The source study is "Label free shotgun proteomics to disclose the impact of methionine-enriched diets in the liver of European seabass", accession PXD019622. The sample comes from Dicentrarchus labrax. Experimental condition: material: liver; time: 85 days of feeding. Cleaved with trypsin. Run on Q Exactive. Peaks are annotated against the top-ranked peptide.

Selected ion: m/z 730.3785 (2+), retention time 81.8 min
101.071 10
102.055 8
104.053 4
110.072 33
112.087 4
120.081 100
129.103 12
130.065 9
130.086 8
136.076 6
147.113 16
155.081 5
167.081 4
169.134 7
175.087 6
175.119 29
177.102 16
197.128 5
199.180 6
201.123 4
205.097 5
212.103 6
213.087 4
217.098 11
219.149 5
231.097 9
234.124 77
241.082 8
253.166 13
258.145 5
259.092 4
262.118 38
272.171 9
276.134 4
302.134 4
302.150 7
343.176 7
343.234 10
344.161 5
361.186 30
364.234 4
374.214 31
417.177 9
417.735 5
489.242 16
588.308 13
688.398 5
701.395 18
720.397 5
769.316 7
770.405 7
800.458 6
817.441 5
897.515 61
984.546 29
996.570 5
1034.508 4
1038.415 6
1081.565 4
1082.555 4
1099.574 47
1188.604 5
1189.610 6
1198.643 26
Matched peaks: y1 +R = 175.119 | y3 +AQ = 374.214 | y4 +D = 489.242 | y5 +V = 588.308 | y6 +I = 701.395 | y7 +V = 800.458 | y8 +P = 897.515 | y9 +S = 984.546 | y10 +D = 1099.574 | y11 +V = 1198.643 | b2 +NF = 262.118 | b3 +V = 361.186 | y10-H2O = 1081.565 | y10-NH3 = 1082.555 | b3-H2O = 343.176 | b3-NH3 = 344.161 | a2 = 234.124 | PV-CO internal = 169.134 | PV internal = 197.128 | VDS internal = 302.134 | Imm-Q = 101.071 | Imm-R-NH3 = 112.087 | Imm-F = 120.081
Likeliest peptide: NFVDSPVIVDAQR
Estimated confidence: 0.99
Error: -2.9 ppm | Bonds covered: 10 of 12 | Protein match: Glucosylceramidase (gba1, A0A8P4GHX6) | Species: Dicentrarchus labrax | Neutral mass: 1458.742 Da
Probable second peptide in the scan: IRELEEILSAER, 2+, precursor 729.40. Ions: y6 = 688.398 | b6 = 770.405 | y7 = 817.441 | b8 = 996.570 | y10 = 1188.604